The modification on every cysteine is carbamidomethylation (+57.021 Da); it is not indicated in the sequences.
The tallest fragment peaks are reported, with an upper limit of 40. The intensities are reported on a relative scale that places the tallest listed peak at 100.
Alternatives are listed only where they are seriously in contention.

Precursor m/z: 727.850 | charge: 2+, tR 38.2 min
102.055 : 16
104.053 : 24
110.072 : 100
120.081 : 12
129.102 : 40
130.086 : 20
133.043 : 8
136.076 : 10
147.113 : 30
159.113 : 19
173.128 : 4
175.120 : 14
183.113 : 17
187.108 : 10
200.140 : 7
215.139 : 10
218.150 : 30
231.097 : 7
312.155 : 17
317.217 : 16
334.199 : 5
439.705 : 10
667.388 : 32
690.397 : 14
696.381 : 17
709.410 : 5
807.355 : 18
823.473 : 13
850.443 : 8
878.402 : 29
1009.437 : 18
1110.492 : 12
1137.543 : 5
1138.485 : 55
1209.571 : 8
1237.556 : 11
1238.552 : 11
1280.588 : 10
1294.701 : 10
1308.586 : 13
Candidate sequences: {"SREAYAEAMEVAK": "99%"}
Molecular formula: C61H99N17O22S; Monoisotopic mass: 1453.6871 Da; Intensity explained: 53%; Cleavages seen: 6 of 12; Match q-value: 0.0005; Source protein: 14-3-3 domain-containing protein (DPMN_187485, A0A9D4I938); Position in protein: 155-167; Organism: Dreissena polymorpha; Residues the ladder does not order: S1-E7
Ion assignments:
102.055 : 16 imm. E
104.053 : 24 imm. M
110.072 : 100 n/a
120.081 : 12 n/a
129.102 : 40 y1-H2O
130.086 : 20 y1-NH3
133.043 : 8 n/a
136.076 : 10 imm. Y
147.113 : 30 y1
159.113 : 19 n/a
173.128 : 4 n/a
175.120 : 14 n/a
183.113 : 17 n/a
187.108 : 10 n/a
200.140 : 7 y2-H2O
215.139 : 10 n/a
218.150 : 30 y2
231.097 : 7 n/a
312.155 : 17 n/a
317.217 : 16 y3
334.199 : 5 n/a
439.705 : 10 b8++
667.388 : 32 n/a
690.397 : 14 n/a
696.381 : 17 n/a
709.410 : 5 n/a
807.355 : 18 b7
823.473 : 13 n/a
850.443 : 8 n/a
878.402 : 29 b8
1009.437 : 18 b9
1110.492 : 12 a10
1137.543 : 5 n/a
1138.485 : 55 b10
1209.571 : 8 n/a
1237.556 : 11 b11
1238.552 : 11 b11 M+1
1280.588 : 10 a12
1294.701 : 10 n/a
1308.586 : 13 b12

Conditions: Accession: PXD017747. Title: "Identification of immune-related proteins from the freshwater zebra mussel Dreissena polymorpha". Species sampled: Dreissena polymorpha. Protease: trypsin. Data were collected on Q Exactive HF.